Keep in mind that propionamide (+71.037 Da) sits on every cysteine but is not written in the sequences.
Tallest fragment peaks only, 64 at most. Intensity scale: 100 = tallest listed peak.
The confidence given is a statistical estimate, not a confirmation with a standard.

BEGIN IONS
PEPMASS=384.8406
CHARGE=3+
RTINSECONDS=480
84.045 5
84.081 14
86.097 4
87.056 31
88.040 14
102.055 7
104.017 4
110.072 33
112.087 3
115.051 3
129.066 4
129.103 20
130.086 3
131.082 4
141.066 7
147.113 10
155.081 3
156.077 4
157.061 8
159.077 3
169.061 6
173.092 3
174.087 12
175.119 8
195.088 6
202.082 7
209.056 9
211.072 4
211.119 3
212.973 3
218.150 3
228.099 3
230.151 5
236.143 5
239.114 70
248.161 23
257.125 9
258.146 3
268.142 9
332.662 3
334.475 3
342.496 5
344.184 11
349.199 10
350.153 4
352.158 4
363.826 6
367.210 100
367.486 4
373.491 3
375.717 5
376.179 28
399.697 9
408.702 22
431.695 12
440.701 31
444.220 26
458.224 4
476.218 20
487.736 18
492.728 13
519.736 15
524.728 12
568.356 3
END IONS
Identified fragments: y1 +R at 175.119 | y4(2+) +GM[+15.9949]R at 268.142 | y5(2+) +E at 332.662 | y6(2+) +S at 376.179 | y7(2+) +E at 440.701 | y8(2+) +A at 476.218 | y9(2+) +S at 519.736 | b2 +NS at 202.082 | y4-64(2+) at 236.143 | y7-64(2+) at 408.702 | y7-18(2+) at 431.695 | y8-64(2+) at 444.220 | y9-64(2+) at 487.736 | a1 at 87.056 | a2 at 174.087 | imm(E-18) at 84.045 | imm(E) at 102.055 | imm(R-17) at 112.087
Rank 1: NSAESEGM[+15.9949]RR [99%]
Modifications: oxidation on M8
Cleavages seen: 7 of 9
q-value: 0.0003
Protein match: Xaa-Pro aminopeptidase 1 (XPNPEP1, Q1JPJ2)
Neutral mass: 1151.500 Da
Residues whose order the peaks leave open: G7-R9

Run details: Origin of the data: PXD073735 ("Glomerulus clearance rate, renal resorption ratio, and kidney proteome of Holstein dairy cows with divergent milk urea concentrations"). The sample was obtained from Bos taurus. Conditions of this sample: strain: German Holstein; material: kidney cortex and medulla; medium: total mixed ration, 15% crude protein. Protease: trypsin. Recorded on Q Exactive HF.